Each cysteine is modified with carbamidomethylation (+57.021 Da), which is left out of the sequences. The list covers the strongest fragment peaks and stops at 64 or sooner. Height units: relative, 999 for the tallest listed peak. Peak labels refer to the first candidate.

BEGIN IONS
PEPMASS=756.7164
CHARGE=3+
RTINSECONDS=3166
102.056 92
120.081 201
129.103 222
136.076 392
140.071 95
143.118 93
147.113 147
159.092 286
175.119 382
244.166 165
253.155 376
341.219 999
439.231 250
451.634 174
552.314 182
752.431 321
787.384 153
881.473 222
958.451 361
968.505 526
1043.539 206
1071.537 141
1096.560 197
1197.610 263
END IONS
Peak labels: Imm-E 102.056 | b2-NH3++ 120.081 | Imm-Y 136.076 | Imm-W 159.092 | y1+ 175.119 | y3+ 439.231 | y4+ 552.314 | y6+ 752.431 | b8+ 787.384 | y7+ 881.473 | b11+ 958.451 | y8+ 968.505 | a12+ 1043.539 | b12+ 1071.537 | y9+ 1096.560 | y10+ 1197.610
Best candidate: VRGGSSGWGGGLTQSESIITYR (high, 90%)
Modifications: none
Theoretical neutral mass: 2267.1295 Da
Precursor error: -0.9 ppm
Share of listed intensity explained: 65%
Bonds covered: 10 of 21
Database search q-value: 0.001
Species: Equus caballus
Measured neutral mass: 2267.127 Da

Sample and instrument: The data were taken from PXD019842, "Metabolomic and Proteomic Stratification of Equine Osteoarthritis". The analysed material came from Equus caballus. Peptides were generated by digestion with trypsin. Recorded on Q Exactive.